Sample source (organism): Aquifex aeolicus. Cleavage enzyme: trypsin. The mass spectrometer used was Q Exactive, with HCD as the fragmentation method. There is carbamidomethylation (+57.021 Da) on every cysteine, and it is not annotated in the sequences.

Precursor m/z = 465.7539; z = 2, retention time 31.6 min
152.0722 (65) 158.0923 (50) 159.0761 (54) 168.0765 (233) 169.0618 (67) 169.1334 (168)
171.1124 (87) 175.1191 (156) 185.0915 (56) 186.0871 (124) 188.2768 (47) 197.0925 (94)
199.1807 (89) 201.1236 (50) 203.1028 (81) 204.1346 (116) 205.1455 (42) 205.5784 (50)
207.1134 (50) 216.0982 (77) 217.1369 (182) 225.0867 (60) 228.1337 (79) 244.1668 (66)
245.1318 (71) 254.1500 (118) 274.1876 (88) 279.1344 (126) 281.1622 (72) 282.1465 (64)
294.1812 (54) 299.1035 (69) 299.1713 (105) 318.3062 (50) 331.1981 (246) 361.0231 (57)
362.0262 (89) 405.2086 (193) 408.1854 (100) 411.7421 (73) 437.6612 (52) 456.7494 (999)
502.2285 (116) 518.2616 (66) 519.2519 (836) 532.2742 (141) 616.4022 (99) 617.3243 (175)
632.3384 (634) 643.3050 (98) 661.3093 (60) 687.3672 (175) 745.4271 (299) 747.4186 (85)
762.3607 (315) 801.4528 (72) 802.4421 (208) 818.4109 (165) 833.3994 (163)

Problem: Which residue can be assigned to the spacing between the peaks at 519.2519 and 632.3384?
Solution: The two peaks differ by 113.0865; this matches leucine or isoleucine (L/I), residue mass 113.0841.

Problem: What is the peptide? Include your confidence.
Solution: QGIINTER
Estimated confidence: 0.99

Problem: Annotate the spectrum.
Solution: 456.7494 -> precursor-H2O++, 519.2519 -> y4+, 632.3384 -> y5+, 745.4271 -> y6+, 168.0765 -> b2-H2O+, 802.4421 -> y7+, 405.2086 -> y3+, 175.1191 -> y1+, 186.0871 -> b2+, 502.2285 -> y4-NH3+, 299.1713 -> b3+, 171.1124 -> GI internal, 228.1337 -> IN internal, 216.0982 -> NT internal, 281.1622 -> b3-H2O+, 169.0618 -> b2-NH3+, 282.1465 -> b3-NH3+, 158.0923 -> a2+

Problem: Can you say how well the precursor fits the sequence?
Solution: The m/z should be 465.7538 in theory, so the error is +0.2 ppm.